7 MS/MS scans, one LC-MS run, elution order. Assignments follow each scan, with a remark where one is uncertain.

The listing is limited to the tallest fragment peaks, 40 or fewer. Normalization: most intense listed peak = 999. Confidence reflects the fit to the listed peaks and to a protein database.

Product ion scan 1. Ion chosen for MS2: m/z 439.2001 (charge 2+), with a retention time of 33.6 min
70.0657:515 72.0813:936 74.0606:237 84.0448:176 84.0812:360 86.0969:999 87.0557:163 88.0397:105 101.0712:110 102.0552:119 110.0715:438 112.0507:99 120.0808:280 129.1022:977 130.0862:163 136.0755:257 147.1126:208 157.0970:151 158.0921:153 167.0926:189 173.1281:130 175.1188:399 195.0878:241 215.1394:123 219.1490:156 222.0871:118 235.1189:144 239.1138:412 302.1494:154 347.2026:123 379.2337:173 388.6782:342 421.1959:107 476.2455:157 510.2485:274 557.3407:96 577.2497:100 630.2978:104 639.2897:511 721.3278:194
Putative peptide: THQ[+0.9840]FMGR (99%)
PTMs: deamidation on Q3; Backbone bonds with an ion: 4 of 6; From protein: Sodium/potassium-transporting ATPase subunit beta-2 (Atp1b2, P14231); Order not shown by the fragments: F4-G6
Peak labels: 175.1188 [y1], 510.2485 [y4], 639.2897 [y5], 388.6782 [y6 2+], 239.1138 [b2], 158.0921 [y1-NH3], 74.0606 [a1], 110.0715 [Imm-H], 120.0808 [Imm-F]

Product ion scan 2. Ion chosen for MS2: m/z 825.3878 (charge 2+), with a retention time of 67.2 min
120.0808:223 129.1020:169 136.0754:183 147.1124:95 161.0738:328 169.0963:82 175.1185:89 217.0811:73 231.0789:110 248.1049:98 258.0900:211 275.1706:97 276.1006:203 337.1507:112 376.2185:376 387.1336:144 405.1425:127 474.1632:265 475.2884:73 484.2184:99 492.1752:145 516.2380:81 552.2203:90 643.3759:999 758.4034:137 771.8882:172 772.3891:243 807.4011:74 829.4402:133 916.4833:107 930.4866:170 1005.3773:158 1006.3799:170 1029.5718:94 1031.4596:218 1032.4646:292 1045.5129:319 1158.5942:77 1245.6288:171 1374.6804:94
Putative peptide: [+57.0215]-MSESLDTADPAVTGAK (65%) or M[+57.0215]SESLDTADPAVTGAK (5%) or another sequence or form (30%)
Peak labels, assuming the first: 147.1124 [y1], 275.1706 [y3], 376.2185 [y4], 475.2884 [y5], 643.3759 [y7], 758.4034 [y8], 829.4402 [y9], 930.4866 [y10], 1045.5129 [y11], 1158.5942 [y12], 1245.6288 [y13], 1374.6804 [y14], 276.1006 [b2], 405.1425 [b3], 492.1752 [b4], 129.1020 [y1-H2O], 258.0900 [b2-H2O], 387.1336 [b3-H2O], 474.1632 [b4-H2O], 161.0738 [a1], 248.1049 [a2], 169.0963 [internal PA], 217.0811 [internal SE]

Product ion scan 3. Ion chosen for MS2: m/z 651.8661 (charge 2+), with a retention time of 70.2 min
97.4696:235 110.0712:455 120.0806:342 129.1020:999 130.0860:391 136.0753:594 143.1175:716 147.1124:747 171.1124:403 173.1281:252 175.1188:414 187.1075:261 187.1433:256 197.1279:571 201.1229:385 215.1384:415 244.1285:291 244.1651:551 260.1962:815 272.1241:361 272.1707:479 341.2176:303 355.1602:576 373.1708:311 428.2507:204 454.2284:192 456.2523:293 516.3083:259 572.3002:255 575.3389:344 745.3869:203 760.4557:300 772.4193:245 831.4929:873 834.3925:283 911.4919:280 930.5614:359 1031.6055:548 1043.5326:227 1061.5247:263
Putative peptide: DGVTVAK[+57.0215]SIDLK (90%)
PTMs: carbamidomethylation on K7; Backbone bonds with an ion: 7 of 11; From protein: 60 kDa heat shock protein, mitochondrial (Hspd1, P63038); Order not shown by the fragments: D1-V3, S8-D10
Peak labels: 147.1124 [y1], 260.1962 [y2], 575.3389 [y5], 760.4557 [y6], 831.4929 [y7], 930.5614 [y8], 1031.6055 [y9], 516.3083 [y9 2+], 272.1241 [b3], 373.1708 [b4], 1043.5326 [b10], 129.1020 [y1-H2O], 130.0860 [y1-NH3], 355.1602 [b4-H2O], 454.2284 [b5-H2O], 244.1285 [a3], 143.1175 [internal VA-CO], 171.1124 [internal VA], 173.1281 [internal VT-CO], 201.1229 [internal VT]

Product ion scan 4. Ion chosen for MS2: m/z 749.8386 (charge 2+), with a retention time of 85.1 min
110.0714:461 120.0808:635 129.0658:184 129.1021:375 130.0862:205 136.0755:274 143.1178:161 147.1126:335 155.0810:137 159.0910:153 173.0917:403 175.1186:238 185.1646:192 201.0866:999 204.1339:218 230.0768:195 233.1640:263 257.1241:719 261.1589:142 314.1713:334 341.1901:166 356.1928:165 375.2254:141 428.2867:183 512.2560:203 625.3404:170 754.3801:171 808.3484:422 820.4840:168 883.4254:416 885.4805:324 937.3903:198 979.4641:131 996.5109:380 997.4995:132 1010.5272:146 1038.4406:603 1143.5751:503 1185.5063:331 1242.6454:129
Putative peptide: AELFTQ[+0.9840]SC[+57.0215]ADLDK (99%)
PTMs: deamidation on Q6 and carbamidomethylation on C8; Backbone bonds with an ion: 7 of 12; From protein: Spectrin beta chain, non-erythrocytic 1 (Sptbn1, Q62261); Order not shown by the fragments: A1-E2, S7-D10, L11-D12
Peak labels: 147.1126 [y1], 375.2254 [y3], 808.3484 [y7], 937.3903 [y8], 1038.4406 [y9], 1185.5063 [y10], 201.0866 [b2], 314.1713 [b3], 129.1021 [y1-H2O], 130.0862 [y1-NH3], 173.0917 [a2], 120.0808 [Imm-F]

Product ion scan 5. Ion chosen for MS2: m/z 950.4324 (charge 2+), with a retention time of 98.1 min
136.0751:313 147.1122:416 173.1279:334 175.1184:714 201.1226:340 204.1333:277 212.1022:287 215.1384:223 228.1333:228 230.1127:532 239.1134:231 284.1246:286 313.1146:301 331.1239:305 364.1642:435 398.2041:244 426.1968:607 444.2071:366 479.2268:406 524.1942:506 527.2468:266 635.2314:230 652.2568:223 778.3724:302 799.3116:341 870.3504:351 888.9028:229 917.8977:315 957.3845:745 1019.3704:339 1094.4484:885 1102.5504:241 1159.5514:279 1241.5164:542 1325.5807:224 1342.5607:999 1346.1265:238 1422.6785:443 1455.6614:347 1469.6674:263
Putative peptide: GN[+0.9840]GTLITFHSAFQC[+57.0215]C[+57.0215]GK as its M+1 isotope (90%)
PTMs: deamidation on N2, carbamidomethylation on C14 and carbamidomethylation on C15; Backbone bonds with an ion: 12 of 16; From protein: Tetraspanin-2 (Tspan2, Q922J6); Order not shown by the fragments: G1-T4, A11-F12
Peak labels: 147.1122 [y1], 204.1333 [y2], 364.1642 [y3], 524.1942 [y4], 652.2568 [y5], 870.3504 [y7], 957.3845 [y8], 1094.4484 [y9], 1241.5164 [y10], 1342.5607 [y11], 331.1239 [b4], 444.2071 [b5], 635.2314 [y5-NH3], 313.1146 [b4-H2O], 426.1968 [b5-H2O], 215.1384 [internal TL]

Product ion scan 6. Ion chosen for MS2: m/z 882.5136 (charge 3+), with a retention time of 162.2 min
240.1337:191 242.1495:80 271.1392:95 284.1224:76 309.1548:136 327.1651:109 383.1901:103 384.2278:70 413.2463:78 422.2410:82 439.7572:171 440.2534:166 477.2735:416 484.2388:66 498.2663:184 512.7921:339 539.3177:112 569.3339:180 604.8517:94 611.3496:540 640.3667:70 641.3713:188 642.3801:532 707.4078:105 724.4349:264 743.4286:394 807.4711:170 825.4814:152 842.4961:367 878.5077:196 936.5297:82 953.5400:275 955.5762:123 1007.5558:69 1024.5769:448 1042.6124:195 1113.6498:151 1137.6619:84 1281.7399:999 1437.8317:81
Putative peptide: [+57.0215]-VGGINLLTAGALAGVPAASLVTPADVIK (60%) or another sequence or form (40%)
Peak labels: 642.3801 [y6], 743.4286 [y7], 842.4961 [y8], 955.5762 [y9], 1042.6124 [y10], 1113.6498 [y11], 1281.7399 [y13], 641.3713 [y13 2+], 1437.8317 [y15], 271.1392 [b3], 384.2278 [b4], 498.2663 [b5], 611.3496 [b6], 724.4349 [b7], 825.4814 [b8], 953.5400 [b10], 1024.5769 [b11], 1137.6619 [b12], 707.4078 [b7-NH3], 807.4711 [b8-H2O], 878.5077 [b9-H2O], 1007.5558 [b11-NH3], 240.1337 [internal PAA], 242.1495 [internal GAL], 284.1224 [internal PAD], 327.1651 [internal PAAS], 383.1901 [internal PADV], 539.3177 [internal PAASLV]

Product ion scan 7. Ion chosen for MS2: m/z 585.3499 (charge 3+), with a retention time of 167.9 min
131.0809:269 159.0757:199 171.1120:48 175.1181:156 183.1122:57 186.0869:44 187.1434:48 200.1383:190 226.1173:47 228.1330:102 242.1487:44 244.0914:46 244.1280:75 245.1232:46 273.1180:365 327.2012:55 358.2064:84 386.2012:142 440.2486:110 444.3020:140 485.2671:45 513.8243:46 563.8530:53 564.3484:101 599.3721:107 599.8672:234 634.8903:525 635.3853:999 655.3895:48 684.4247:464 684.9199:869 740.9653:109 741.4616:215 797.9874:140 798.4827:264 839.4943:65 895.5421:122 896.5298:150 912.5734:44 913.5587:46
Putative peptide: SANLVAATLGAILN[+0.9840]RLR (98%)
PTMs: deamidation on N14; Backbone bonds with an ion: 10 of 16; From protein: Hexokinase-1 (Hk1, P17710); Order not shown by the fragments: S1-A2, G10-N14, R15-L16
Peak labels: 175.1181 [y1], 444.3020 [y3], 913.5587 [y8], 513.8243 [y9 2+], 564.3484 [y10 2+], 599.8672 [y11 2+], 635.3853 [y12 2+], 684.9199 [y13 2+], 741.4616 [y14 2+], 798.4827 [y15 2+], 159.0757 [b2], 273.1180 [b3], 386.2012 [b4], 485.2671 [b5], 655.3895 [y5-NH3], 896.5298 [y8-NH3], 131.0809 [a2], 245.1232 [a3], 358.2064 [a4], 171.1120 [internal VA], 186.0869 [internal AN], 200.1383 [internal NL-CO], 226.1173 [internal AAT-H2O], 228.1330 [internal NL], 242.1487 [internal VAA], 244.1280 [internal AAT], 327.2012 [internal NLV]

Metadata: In terms of species, the sample is from Mus musculus. Sample details: genotype: wild type. The protein sample was treated with trypsin for digestion. The fragmentation method was HCD, and the measurements were made on Q Exactive Plus.